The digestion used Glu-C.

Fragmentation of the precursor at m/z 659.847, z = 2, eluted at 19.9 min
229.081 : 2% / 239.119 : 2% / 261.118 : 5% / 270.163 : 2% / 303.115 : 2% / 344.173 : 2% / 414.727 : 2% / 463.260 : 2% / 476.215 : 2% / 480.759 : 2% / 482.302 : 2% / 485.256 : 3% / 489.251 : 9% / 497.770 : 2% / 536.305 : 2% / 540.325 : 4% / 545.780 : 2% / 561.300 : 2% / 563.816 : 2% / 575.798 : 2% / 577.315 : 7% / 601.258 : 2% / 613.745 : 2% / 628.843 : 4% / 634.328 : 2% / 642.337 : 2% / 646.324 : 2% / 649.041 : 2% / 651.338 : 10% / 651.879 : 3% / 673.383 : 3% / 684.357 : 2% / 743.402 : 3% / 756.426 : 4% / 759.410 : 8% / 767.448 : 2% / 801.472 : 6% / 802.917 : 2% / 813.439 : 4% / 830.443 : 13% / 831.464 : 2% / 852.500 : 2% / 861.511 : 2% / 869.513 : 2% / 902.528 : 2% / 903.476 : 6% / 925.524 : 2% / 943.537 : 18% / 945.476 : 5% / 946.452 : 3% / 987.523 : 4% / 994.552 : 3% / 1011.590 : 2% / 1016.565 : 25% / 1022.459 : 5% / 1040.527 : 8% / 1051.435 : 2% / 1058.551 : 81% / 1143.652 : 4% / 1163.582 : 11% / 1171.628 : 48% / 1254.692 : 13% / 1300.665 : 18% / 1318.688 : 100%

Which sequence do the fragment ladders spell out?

Precursor m/z = 659.847, charge = 2+, neutral mass = 1317.679 Da.

y ladder, starting at 19.018 for water plus a proton, read from the C-terminus:
y 489.251: +470.233 = unidentified residues
y 673.383: +184.132 = a gap that could be A + L/I
y 801.472: +128.089 = K
y 902.528: +101.056 = T
y 1016.565: +114.037 = N
y 1163.582: +147.017 = M(+15.99)
Final y -> MH+: 155.10 = L/I with the terminal +42.01

b ladder (N-terminus first), start = proton (1.007):
b 646.324: +645.317 = unidentified residues
b 759.410: +113.086 = L/I
b 830.443: +71.033 = A
b 943.537: +113.094 = L/I
b 1058.551: +115.014 = D
b 1171.628: +113.077 = L/I
Step from the last b ion to MH+ less water: 129.05 = E

The matching peptide is [Acetyl]-LM[Oxidation]NTKLALDLE; 1317.685 Da is its calculated mass. Telling L from I takes more than these masses.

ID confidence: strong, 85%
Marked peaks: {"463.260": "b8-H2O++", "489.251": "y4", "577.315": "b10-H2O++", "646.324": "b5", "651.338": "precursor-NH3++", "673.383": "y6", "759.410": "b6", "801.472": "y7", "830.443": "b7", "902.528": "y8", "925.524": "b8-H2O", "943.537": "b8", "994.552": "b9-CH4SO", "1016.565": "y9", "1040.527": "b9-H2O", "1058.551": "b9", "1143.652": "a10", "1163.582": "y10", "1171.628": "b10", "1318.688": "precursor"}